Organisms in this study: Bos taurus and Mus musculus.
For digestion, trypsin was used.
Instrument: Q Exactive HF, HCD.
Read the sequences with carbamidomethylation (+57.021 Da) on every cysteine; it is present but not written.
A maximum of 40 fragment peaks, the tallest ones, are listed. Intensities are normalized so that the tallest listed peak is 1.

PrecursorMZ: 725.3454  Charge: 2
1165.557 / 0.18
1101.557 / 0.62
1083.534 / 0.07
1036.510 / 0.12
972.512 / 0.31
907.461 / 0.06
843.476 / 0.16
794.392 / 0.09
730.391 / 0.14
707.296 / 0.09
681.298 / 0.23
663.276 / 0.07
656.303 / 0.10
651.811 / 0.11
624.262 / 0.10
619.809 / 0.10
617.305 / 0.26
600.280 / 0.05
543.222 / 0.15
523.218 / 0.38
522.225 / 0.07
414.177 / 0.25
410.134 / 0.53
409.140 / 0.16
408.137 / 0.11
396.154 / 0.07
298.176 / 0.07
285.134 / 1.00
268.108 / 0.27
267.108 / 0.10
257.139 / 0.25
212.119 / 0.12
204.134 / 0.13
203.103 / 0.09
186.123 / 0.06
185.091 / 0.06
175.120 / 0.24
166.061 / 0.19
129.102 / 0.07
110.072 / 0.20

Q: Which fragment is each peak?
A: y1 175.120, y5 681.298, y6 794.392, y7 907.461, y8 1036.510, y9 1165.557, y10++ 651.811, b2 285.134, b3 414.177, b4 543.222, b5 656.303, y5-CH4SO 617.305, y6-CH4SO 730.391, y7-CH4SO 843.476, y8-CH4SO 972.512, y9-CH4SO 1101.557, y10-CH4SO++ 619.809, a2 257.139, HEE internal 396.154, H immonium 110.072

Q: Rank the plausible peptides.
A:
1. FHEEILPM[Oxidation]FDR [very strong, 99%]